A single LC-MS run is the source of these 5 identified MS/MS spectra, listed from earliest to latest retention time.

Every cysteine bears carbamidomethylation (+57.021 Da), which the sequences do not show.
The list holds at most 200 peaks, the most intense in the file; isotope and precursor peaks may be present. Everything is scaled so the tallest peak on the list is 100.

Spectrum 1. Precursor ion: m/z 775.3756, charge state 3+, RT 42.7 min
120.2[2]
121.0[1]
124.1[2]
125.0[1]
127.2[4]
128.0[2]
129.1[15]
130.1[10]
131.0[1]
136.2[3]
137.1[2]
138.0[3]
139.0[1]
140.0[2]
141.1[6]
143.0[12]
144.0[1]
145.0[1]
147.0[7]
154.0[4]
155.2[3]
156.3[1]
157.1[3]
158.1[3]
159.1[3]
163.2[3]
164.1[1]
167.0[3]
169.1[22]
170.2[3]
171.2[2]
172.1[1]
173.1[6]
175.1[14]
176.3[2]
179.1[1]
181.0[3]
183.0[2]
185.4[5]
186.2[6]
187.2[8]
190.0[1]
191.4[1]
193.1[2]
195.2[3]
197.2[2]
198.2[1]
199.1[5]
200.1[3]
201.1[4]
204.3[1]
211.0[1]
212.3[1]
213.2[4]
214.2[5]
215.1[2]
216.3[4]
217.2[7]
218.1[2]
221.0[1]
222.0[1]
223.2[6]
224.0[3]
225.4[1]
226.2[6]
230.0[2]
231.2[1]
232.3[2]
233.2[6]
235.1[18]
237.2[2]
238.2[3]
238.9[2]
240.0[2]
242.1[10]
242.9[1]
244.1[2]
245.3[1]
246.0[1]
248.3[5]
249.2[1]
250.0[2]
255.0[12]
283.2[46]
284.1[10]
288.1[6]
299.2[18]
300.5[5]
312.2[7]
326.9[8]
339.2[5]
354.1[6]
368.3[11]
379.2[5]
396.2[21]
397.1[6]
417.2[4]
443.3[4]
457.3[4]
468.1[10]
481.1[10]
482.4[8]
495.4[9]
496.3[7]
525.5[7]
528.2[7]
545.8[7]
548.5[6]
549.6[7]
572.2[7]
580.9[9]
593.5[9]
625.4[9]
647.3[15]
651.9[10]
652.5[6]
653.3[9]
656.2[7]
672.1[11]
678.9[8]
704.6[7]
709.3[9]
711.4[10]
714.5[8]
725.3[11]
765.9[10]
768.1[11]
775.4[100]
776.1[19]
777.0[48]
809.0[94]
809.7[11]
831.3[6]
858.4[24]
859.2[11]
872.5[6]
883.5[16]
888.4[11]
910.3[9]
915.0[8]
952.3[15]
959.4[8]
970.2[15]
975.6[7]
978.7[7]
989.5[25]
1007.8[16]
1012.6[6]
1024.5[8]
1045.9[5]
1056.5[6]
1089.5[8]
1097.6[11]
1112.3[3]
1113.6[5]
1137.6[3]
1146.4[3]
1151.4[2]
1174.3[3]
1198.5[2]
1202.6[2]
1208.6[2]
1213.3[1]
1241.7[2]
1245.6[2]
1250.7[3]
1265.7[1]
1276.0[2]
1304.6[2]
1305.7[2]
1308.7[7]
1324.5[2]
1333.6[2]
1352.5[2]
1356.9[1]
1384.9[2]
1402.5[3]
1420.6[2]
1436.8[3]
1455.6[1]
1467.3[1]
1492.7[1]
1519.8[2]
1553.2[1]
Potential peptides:
  AAAPGQIVPVDSEHSAM[+15.9949]AQCLR [confident]
Modified residues: oxidation on M17 | Elemental formula: C96H158N30O33S2 | Error: +0.0 ppm
Annotation: b2 (143.0), y1-H2O (157.1), y1-NH3 (158.1), y1 (175.1), b3 (214.2), a4 (283.2), y2 (288.1), b5 (368.3), y5 (647.3), y11(2+) or y17(3+) (653.3), y18(3+) (672.1), y19(3+) (704.6), b16(2+) (765.9), y14(2+) (809.0), y15(2+) (858.4), y16(2+) (915.0), y8 (952.3), y18(2+) (1007.8), y9 (1089.5), y12-H2O (1402.5), y12 (1420.6), y13 (1519.8)

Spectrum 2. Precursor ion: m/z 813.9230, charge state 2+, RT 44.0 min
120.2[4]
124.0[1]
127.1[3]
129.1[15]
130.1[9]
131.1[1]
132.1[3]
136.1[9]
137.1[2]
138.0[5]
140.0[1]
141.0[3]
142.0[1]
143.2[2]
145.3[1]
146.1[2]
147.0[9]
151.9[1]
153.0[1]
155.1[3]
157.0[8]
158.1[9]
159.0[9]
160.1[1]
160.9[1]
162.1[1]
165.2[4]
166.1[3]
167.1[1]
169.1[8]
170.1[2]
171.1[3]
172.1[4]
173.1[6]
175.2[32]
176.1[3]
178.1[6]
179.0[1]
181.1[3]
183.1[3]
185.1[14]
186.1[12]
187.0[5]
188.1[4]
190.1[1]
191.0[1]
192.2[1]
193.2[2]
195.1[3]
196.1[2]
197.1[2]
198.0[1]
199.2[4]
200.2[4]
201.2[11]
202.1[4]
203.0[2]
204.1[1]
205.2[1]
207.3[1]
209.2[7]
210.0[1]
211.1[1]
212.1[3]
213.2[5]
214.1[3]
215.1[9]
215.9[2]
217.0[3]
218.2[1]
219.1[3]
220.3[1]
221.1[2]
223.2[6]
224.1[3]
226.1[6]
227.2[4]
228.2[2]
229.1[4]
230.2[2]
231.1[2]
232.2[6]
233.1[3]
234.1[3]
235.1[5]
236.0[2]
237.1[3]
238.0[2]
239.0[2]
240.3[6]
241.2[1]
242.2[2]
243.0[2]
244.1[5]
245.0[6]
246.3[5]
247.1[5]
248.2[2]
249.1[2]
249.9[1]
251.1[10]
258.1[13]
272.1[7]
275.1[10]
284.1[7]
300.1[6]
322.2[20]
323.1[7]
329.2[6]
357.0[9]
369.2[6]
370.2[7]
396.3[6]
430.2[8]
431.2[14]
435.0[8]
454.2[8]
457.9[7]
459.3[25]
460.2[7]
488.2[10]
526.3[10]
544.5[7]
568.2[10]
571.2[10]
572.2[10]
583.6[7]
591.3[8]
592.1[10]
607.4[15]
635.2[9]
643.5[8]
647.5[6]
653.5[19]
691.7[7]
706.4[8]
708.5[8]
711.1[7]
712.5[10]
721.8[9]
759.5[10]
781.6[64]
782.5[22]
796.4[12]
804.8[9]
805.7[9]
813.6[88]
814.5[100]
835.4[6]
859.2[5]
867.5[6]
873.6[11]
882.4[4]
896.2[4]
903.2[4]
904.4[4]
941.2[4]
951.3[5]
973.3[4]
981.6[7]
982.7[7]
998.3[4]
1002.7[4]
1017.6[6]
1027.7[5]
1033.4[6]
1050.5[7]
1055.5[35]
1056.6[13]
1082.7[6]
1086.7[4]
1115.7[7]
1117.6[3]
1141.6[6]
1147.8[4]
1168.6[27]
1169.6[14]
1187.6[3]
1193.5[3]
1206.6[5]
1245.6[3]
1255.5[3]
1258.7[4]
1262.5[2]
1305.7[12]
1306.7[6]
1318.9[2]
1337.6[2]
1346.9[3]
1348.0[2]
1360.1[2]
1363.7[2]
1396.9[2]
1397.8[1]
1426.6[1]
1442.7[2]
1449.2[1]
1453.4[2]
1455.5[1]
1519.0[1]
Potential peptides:
  IAHHLGYEVFAVDR [confident]
Modified residues: none | Elemental formula: C75H111N21O20 | Error: +0.0 ppm
Annotation: Imm-F (120.2), Imm-Y (136.1), y1-H2O or a2 (157.0), y1-NH3 (158.1), y1 (175.2), b2 (185.1), y2-H2O (272.1), b3 (322.2), a4 (431.2), b4 (459.3), b5 (572.2), y5 (607.4), y11(2+) (653.5), y6 (706.4), y12(2+) (721.8), precursor-H2O(2+) (804.8), y7 (835.4), y9 (1055.5), y9 isotope (1056.6), y10 (1168.6), y10 isotope (1169.6), y11 (1305.7), y11 isotope (1306.7), y12 (1442.7)

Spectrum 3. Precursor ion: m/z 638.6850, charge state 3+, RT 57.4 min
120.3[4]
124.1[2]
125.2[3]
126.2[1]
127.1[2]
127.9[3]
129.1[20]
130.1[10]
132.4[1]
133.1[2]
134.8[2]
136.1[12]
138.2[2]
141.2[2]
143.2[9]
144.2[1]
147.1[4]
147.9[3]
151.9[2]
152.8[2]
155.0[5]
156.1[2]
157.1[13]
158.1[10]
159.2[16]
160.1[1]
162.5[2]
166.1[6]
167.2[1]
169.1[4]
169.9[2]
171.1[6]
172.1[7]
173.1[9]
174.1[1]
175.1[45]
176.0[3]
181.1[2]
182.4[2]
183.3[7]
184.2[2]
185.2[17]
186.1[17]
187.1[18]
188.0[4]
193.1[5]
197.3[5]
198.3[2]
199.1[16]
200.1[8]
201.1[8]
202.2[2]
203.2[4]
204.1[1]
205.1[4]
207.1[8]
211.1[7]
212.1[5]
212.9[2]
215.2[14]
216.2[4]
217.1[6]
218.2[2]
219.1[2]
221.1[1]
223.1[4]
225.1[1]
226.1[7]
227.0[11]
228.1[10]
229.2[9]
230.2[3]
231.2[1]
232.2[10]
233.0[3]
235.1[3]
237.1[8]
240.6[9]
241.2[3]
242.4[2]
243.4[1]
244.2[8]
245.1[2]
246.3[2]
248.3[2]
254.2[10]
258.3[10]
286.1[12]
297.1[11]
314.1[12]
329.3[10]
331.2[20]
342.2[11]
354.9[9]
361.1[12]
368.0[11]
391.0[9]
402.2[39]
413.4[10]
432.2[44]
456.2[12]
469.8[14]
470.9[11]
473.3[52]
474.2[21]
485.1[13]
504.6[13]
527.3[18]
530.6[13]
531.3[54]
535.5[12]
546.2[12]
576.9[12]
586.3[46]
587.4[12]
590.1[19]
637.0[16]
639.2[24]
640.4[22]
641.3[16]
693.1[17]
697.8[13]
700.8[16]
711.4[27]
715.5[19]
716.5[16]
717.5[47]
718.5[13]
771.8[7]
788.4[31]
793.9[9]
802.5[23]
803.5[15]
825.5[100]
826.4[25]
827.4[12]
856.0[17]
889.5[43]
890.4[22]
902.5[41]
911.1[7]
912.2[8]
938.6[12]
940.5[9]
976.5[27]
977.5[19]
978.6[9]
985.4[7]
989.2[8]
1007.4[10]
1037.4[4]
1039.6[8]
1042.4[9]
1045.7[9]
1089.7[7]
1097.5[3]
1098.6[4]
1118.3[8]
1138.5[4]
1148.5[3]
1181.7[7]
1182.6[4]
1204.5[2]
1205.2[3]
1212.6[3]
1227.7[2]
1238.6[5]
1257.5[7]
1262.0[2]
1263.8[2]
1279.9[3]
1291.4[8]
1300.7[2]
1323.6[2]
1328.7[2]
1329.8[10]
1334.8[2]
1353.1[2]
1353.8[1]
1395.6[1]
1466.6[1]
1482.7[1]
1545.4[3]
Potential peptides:
  AIRGELANLSSSEIAAGVR [confident]
Modified residues: none | Elemental formula: C80H140N26O28 | Error: +0.1 ppm
Annotation: a2 or y1-H2O (157.1), y3(2+) (166.1), y1 (175.1), b2 (185.2), y5(2+) (237.1), y3 (331.2), y4 (402.2), b8(2+) (413.4), y5-NH3 (456.2), b9(2+) (469.8), y5 (473.3), y5 isotope (474.2), b5 (527.3), y6 (586.3), y6 isotope (587.4), b7 (711.4), y7 (715.5), y8 (802.5), y8 isotope (803.5), b8 (825.5), b8 isotope (826.4), y9 (889.5), y9 isotope (890.4), b9 (938.6), y10 (976.5), y10 isotope (977.5), y11 (1089.7), b12-H2O (1181.7), b13 (1328.7)

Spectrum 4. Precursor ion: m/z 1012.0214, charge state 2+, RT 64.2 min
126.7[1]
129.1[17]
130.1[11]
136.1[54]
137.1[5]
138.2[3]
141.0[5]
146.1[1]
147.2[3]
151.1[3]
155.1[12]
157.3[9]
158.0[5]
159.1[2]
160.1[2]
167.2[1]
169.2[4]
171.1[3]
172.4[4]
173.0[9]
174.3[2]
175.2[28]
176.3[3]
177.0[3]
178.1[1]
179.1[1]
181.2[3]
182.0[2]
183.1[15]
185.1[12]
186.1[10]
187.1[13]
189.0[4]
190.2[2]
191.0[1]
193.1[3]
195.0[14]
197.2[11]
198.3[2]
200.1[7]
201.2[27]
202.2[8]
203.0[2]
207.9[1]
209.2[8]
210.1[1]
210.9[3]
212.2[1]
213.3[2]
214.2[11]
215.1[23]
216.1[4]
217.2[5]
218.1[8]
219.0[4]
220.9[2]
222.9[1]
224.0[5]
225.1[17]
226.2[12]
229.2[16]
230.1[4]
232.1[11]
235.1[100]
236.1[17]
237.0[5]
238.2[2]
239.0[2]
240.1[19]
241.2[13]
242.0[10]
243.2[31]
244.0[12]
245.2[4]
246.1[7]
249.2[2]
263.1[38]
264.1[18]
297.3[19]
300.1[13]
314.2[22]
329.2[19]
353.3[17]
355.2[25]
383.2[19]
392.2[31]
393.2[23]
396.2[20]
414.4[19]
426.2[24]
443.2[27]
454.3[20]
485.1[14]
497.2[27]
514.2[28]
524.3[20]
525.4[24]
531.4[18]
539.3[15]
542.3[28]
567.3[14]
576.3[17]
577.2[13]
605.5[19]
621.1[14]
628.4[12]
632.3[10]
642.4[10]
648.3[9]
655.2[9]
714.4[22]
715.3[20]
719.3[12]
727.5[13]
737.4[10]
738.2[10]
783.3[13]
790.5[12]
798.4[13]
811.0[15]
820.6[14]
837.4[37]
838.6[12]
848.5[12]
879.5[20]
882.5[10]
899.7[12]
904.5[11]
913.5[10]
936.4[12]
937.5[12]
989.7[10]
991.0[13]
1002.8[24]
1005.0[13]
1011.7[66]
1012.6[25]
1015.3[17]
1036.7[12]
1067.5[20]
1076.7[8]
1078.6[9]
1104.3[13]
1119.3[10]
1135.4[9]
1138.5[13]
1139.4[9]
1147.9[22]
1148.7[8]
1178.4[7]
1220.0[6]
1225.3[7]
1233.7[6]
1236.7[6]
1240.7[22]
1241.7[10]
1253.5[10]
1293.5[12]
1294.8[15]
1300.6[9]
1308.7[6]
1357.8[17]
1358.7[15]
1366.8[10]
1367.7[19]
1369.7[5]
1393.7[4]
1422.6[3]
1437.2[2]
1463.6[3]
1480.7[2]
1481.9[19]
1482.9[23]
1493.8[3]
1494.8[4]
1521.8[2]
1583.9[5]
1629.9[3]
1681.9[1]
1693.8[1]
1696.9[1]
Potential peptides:
  AEQNVPGSPGFVLVNNPQR [confident]
Modified residues: none | Elemental formula: C88H139N27O28 | Error: -0.0 ppm
Annotation: y1 (175.2), b2-H2O (183.1), b2 (201.2), b3 (329.2), y3-NH3 (383.2), b4-NH3 (426.2), b4 (443.2), y4-NH3 (497.2), y4 or a5 (514.2), b5-H2O (524.3), b5 (542.3), y5 (628.4), y6 (727.5), b8 (783.3), b10 (937.5), b11-NH3 (1067.5), y11 (1240.7), y11 isotope (1241.7), y13-NH3 or a14 (1367.7), y14 (1481.9)

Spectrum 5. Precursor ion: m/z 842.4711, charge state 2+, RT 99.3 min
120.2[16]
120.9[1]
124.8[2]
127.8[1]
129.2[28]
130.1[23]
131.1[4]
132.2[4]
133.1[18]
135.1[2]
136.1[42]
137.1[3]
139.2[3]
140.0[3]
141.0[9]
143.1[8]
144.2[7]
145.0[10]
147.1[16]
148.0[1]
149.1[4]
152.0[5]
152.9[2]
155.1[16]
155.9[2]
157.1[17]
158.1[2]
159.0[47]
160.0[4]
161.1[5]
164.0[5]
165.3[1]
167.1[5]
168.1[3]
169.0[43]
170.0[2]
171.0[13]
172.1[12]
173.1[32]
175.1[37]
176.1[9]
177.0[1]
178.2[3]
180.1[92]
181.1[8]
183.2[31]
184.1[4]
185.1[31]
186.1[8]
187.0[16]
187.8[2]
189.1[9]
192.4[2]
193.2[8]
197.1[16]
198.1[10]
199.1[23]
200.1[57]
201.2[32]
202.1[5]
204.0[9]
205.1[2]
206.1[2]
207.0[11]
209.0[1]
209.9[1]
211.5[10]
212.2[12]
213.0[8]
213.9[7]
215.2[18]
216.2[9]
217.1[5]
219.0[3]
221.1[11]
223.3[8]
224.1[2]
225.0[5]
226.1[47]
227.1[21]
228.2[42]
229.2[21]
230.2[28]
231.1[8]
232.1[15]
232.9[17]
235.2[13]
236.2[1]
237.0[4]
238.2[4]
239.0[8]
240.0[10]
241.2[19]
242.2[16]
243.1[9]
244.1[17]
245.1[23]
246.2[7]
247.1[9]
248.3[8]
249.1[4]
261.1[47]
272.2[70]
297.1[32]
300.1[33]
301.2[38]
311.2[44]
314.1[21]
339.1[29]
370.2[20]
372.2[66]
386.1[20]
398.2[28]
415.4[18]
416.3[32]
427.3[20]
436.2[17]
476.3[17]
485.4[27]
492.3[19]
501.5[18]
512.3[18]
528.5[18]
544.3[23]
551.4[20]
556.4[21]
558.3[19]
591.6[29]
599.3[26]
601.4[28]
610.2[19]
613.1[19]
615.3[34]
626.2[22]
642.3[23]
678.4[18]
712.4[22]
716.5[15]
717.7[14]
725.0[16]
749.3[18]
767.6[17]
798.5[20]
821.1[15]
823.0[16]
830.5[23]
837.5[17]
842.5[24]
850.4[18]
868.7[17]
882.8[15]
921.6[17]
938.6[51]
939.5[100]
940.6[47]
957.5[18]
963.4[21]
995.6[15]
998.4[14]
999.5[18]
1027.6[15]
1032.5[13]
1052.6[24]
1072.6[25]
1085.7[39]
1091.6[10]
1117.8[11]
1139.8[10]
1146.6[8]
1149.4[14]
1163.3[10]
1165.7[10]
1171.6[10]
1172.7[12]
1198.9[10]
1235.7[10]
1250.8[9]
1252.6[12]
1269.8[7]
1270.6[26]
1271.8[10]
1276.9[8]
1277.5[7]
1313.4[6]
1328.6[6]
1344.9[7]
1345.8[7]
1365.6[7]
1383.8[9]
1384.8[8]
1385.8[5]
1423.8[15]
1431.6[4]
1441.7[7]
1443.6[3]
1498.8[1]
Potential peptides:
  IM[+15.9949]PGAISSLLEALPQK [fairly confident]
Modified residues: oxidation on M2 | Elemental formula: C75H130N18O23S | Error: -0.0 ppm
Annotation: y1 (147.1), b2 (261.1), y3 (372.2), b4 (415.4), y4 (485.4), y5 (556.4), b6 (599.3), y7 (798.5), y9 (998.4), b10 (999.5), y10 (1085.7), y11 (1198.9), y12 (1269.8), y14 (1423.8)

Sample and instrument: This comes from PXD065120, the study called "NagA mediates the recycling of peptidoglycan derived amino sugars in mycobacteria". Species: Mycolicibacterium smegmatis. Conditions of this sample: material: whole cells; medium: Middlebrook 7H9; time: mid-exponential phase (OD600 0.8); genotype: nagA deletion mutant. The digestion used trypsin. Instrument used: Orbitrap Fusion. Low-resolution MS/MS; allow 0.5 m/z on fragment masses.